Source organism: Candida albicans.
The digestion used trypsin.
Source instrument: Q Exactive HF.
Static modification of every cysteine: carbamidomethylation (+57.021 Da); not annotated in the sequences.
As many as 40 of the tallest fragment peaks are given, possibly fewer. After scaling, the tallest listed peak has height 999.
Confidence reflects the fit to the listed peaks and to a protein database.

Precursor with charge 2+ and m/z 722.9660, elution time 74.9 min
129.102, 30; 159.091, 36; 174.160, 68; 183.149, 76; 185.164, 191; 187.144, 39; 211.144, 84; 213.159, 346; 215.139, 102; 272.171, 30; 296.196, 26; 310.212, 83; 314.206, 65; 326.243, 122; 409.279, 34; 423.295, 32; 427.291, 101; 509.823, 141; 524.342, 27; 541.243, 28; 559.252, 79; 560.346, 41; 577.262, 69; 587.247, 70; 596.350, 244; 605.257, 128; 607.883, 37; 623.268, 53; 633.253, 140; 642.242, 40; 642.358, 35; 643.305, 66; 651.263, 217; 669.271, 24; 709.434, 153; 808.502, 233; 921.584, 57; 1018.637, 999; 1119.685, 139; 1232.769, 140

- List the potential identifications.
  1) IVLTPIVLPNLPR (prob. 99%)

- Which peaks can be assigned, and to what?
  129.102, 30 ?; 159.091, 36 ?; 174.160, 68 ?; 183.149, 76 int PI-CO; 185.164, 191 a2; 187.144, 39 int LT-CO; 211.144, 84 int PI; 213.159, 346 b2; 215.139, 102 int LT; 272.171, 30 y2; 296.196, 26 int VLT-H2O; 310.212, 83 int PIV; 314.206, 65 int VLT; 326.243, 122 b3; 409.279, 34 b4-H2O; 423.295, 32 int PIVL; 427.291, 101 b4; 509.823, 141 y9 2+; 524.342, 27 b5; 541.243, 28 ?; 559.252, 79 ?; 560.346, 41 y10 2+; 577.262, 69 ?; 587.247, 70 ?; 596.350, 244 y5; 605.257, 128 ?; 607.883, 37 y11-H2O 2+; 623.268, 53 ?; 633.253, 140 ?; 642.242, 40 ?; 642.358, 35 ?; 643.305, 66 ?; 651.263, 217 ?; 669.271, 24 ?; 709.434, 153 y6; 808.502, 233 y7; 921.584, 57 y8; 1018.637, 999 y9; 1119.685, 139 y10; 1232.769, 140 y11

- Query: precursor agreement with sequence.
  Referenced to the computed m/z of 722.9661, the error is -0.2 ppm.

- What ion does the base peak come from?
  m/z 1018.637: y9, the last 9 residues (PIVLPNLPR), charge 1+.